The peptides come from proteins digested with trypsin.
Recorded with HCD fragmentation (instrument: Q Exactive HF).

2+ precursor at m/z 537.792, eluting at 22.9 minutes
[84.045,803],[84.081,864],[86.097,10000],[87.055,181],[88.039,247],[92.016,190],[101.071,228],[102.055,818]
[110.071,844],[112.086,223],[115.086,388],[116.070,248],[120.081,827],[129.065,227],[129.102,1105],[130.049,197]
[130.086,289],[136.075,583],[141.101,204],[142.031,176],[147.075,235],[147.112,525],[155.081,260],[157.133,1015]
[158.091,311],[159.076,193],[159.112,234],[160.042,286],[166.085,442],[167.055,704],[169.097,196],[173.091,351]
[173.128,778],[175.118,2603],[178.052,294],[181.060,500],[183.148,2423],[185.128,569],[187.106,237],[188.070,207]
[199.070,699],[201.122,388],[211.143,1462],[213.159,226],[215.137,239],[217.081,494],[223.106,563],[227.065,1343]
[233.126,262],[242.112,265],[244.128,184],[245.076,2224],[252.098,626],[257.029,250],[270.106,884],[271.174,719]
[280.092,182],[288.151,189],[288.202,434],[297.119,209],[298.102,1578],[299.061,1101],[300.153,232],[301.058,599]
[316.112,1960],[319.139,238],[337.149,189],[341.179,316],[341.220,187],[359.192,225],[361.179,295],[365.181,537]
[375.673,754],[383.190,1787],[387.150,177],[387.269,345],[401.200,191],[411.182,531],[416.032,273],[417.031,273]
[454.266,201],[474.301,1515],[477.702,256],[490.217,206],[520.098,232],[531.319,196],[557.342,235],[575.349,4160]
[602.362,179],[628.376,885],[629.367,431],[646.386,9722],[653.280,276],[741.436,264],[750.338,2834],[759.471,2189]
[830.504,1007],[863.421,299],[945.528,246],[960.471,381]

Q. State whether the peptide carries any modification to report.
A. No.

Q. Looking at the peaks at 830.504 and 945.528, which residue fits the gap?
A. The gap amounts to 115.024; the matching residue is aspartate (D) at residue mass 115.027.

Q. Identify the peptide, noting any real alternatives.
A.
  EDAALSISRL | 99%

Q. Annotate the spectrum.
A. y2 (288.202) | y5 (575.349) | y7 (759.471) | y8 (830.504) | y9 (945.528) | b2 (245.076) | b3 (316.112) | b4 (387.150) | y2-NH3 (271.174) | y5-H2O (557.342) | b2-H2O (227.065) | b3-H2O (298.102) | a1 (102.055) | a2 (217.081) | Imm-E-H2O (84.045) | Imm-L/I (86.097) | Imm-D (88.039) | Imm-R-NH3 (112.086)

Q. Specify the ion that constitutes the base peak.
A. The identity of the m/z 86.097 peak is Imm-L/I: the immonium ion of leucine or isoleucine.

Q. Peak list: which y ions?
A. y2, y5, y7, y8 and y9.

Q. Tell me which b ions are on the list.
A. b2, b3 and b4.

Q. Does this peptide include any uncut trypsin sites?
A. The missed-cleavage count is 1, with no cut after R9.